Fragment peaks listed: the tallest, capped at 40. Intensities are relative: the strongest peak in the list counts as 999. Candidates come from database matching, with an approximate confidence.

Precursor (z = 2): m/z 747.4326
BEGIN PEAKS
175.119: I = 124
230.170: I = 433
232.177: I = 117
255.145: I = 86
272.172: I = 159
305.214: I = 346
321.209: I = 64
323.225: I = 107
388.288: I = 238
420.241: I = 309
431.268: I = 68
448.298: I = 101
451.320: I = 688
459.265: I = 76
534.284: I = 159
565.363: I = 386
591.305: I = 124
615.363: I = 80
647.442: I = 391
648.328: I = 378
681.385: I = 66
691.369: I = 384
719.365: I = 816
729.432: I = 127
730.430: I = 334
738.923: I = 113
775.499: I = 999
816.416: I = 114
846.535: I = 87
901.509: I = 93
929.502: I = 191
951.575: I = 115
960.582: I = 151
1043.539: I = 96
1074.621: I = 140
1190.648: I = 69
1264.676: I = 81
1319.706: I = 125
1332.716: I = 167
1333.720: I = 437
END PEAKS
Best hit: [TMTpro]-DNGGAPINK[TMTpro]
Confidence: 0.99
Mods: a TMTpro tag on the N-terminus and a TMTpro tag on K9
Calculated mass: 1492.8495 Da
Precursor error: +0.8 ppm
Bond coverage: 8 of 8
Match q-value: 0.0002
From protein: Fibronectin type-III domain-containing protein 3A (Fndc3a, Q8BX90)
Residues: 590-598
Identified fragments:
BEGIN PEAKS
175.119: I = 124 [?]
230.170: I = 433 [?]
232.177: I = 117 [?]
255.145: I = 86 [?]
272.172: I = 159 [?]
305.214: I = 346 [whole tag]
321.209: I = 64 [?]
323.225: I = 107 [?]
388.288: I = 238 [?]
420.241: I = 309 [b1]
431.268: I = 68 [?]
448.298: I = 101 [?]
451.320: I = 688 [y1]
459.265: I = 76 [?]
534.284: I = 159 [b2]
565.363: I = 386 [y2]
591.305: I = 124 [b3]
615.363: I = 80 [?]
647.442: I = 391 [?]
648.328: I = 378 [b4]
681.385: I = 66 [?]
691.369: I = 384 [a5]
719.365: I = 816 [b5]
729.432: I = 127 [?]
730.430: I = 334 [?]
738.923: I = 113 [precursor-17^2]
775.499: I = 999 [y4]
816.416: I = 114 [b6]
846.535: I = 87 [y5]
901.509: I = 93 [a7]
929.502: I = 191 [b7]
951.575: I = 115 [?]
960.582: I = 151 [y7]
1043.539: I = 96 [b8]
1074.621: I = 140 [y8]
1190.648: I = 69 [?]
1264.676: I = 81 [?]
1319.706: I = 125 [?]
1332.716: I = 167 [?]
1333.720: I = 437 [?]
END PEAKS

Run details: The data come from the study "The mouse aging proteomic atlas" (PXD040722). Source species: Mus musculus. Recorded for this sample: strain: C57BL/6J; genotype: wild type; mixed in run: ages 6, 15, 24 and 30 months. Enzyme: trypsin. The instrument in this experiment was Orbitrap Fusion Lumos.